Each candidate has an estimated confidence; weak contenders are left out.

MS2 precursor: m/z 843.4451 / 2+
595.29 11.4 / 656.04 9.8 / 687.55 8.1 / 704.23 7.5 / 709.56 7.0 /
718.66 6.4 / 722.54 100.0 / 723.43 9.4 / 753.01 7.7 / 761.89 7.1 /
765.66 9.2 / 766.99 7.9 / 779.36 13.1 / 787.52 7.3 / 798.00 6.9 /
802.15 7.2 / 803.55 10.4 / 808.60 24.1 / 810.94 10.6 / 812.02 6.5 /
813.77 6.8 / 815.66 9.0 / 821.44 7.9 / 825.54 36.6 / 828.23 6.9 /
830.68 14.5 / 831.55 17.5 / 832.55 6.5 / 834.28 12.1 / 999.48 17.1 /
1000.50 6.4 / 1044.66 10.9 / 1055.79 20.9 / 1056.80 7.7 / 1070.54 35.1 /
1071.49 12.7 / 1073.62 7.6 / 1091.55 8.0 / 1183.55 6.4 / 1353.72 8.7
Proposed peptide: ELPYIASM[+15.9949]GIYVVSK
Confidence: high
PTMs: oxidation on M8
Theoretical neutral mass: 1684.8746 Da
Observed mass: 1684.876 Da
Stretches of unproven order: E1-L2, P3-Y4, S7-I10, Y11-V12, V13-K15
Interpreted peaks: 595.29 = y5, 687.55 = b6, 722.54 = y13 2+, 834.28 = p-H2O 2+, 999.48 = y9, 1000.50 = y9 iso1, 1070.54 = y10, 1071.49 = y10 iso1, 1073.62 = b10-H2O, 1091.55 = b10, 1183.55 = y11, 1353.72 = b12

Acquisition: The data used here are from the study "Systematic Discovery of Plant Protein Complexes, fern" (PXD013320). Material from Ceratopteris richardii was analysed. Conditions of this sample: run type: fraction series; material: frond extract; extract: native extract, size exclusion chromatography. The digestion used trypsin. The measurements were made on Orbitrap Fusion. Fragment masses are of low resolution, good to about 0.5 m/z.